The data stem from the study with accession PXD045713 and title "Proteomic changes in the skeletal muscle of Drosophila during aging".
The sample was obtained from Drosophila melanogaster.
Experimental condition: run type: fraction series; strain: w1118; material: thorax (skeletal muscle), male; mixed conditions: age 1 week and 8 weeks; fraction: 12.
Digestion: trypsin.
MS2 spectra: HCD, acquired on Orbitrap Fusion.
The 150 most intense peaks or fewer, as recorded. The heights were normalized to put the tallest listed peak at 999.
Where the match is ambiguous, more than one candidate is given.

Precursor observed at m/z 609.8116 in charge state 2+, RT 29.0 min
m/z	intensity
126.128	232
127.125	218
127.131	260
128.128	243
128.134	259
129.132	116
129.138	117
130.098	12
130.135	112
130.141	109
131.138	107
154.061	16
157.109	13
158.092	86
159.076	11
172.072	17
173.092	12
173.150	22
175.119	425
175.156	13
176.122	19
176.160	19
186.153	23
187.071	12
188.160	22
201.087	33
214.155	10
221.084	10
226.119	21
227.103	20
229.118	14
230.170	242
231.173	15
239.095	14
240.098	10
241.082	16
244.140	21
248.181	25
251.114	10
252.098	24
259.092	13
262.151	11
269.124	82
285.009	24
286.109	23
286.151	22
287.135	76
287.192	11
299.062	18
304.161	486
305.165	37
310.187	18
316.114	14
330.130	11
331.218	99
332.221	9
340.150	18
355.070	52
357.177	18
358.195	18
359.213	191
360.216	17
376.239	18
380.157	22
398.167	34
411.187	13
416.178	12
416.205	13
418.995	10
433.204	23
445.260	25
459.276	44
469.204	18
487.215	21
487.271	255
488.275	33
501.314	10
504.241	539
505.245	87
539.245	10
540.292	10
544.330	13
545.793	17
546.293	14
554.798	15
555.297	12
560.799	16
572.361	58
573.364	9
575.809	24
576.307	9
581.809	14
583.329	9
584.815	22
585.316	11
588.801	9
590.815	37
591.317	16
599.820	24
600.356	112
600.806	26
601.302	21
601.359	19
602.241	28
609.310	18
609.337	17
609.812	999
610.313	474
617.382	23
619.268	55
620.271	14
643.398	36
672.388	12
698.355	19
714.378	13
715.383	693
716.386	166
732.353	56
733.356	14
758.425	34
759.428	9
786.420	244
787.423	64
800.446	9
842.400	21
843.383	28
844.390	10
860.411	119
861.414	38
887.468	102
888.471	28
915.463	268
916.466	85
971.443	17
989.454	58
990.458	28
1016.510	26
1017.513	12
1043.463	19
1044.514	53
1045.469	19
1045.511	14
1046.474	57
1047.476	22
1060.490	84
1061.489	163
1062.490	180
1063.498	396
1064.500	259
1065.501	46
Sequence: (+229.16)-EQLDAEER [0.99]
Mods: a TMT 6/10/11-plex tag on the N-terminus; Molecular formula: C47[13C]4H84N13[15N]O20; Monoisotopic mass: 1217.6091 Da; Mass error: -0.4 ppm; Backbone bonds with an ion: 7 of 7; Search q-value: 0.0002
Fragment assignments: 609.812 = parent^2, 715.383 = b4, 504.241 = y4, 304.161 = y2, 610.313 = parent^2+i, 175.119 = y1, 915.463 = b6, 127.131 = tag reporter, 128.134 = tag reporter, 487.271 = b2, 786.420 = b5, 128.128 = tag reporter, 230.170 = intact tag, 126.128 = tag reporter, 127.125 = tag reporter, 359.213 = b1, 716.386 = b4+i, 860.411 = y7, 129.138 = tag reporter, 129.132 = tag reporter, 130.135 = tag reporter, 600.356 = b3, 130.141 = tag reporter, 131.138 = tag reporter, 887.468 = a6, 331.218 = a1, 505.245 = y4+i, 158.092 = y1-NH3, 916.466 = b6+i, 287.135 = y2-NH3, 787.423 = b5+i, 572.361 = a3, 732.353 = y6, 619.268 = y5, 1044.514 = b7, 459.276 = a2, 861.414 = y7+i, 305.165 = y2+i, 758.425 = a5, 201.087 = internal AE, 488.275 = b2+i, 843.383 = y7-NH3, 602.241 = y5-NH3, 888.471 = a6+i, 1016.510 = a7, 600.806 = parent-H2O^2, 433.204 = y3, 286.151 = y2-H2O, 487.215 = y4-NH3, 842.400 = y7-H2O, 176.122 = y1+i, 698.355 = b4-NH3, 601.359 = b3+i, 357.177 = internal QLD, 360.216 = b1+i, 241.082 = internal EE-H2O, 231.173 = intact tag+i, 316.114 = internal DAE, 1045.511 = b7+i, 733.356 = y6+i, 229.118 = internal LD, 620.271 = y5+i, 157.109 = y1-H2O, 259.092 = internal EE, 1017.513 = a7+i, 187.071 = internal DA, 416.178 = y3-NH3, 173.092 = internal AE-CO, 330.130 = internal AEE, 159.076 = internal DA-CO, 844.390 = y7-NH3+i, 332.221 = a1+i, 583.329 = b3-NH3, 759.428 = a5+i, 573.364 = a3+i